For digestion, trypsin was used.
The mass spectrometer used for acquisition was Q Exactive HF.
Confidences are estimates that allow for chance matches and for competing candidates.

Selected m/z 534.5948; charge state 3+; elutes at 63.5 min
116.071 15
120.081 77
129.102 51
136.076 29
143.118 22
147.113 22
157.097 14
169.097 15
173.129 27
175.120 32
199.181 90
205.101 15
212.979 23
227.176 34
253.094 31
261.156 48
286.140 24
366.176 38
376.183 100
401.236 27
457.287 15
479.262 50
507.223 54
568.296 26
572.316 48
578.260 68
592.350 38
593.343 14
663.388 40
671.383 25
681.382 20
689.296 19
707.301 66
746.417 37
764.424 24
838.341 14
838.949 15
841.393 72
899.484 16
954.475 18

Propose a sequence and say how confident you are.
DHLLLATMEAMN(+0.98)GGK - 0.99

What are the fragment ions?
ion	m/z
y1-H2O	129.102
y1	147.113
int(LL-CO)	199.181
int(LL)	227.176
b2	253.094
y3	261.156
b3	366.176
y4	376.183
b4	479.262
y5	507.223
y6	578.260
b5	592.350
b6	663.388
y7-H2O	689.296
y7	707.301
b7-H2O	746.417
b7	764.424
y8	838.341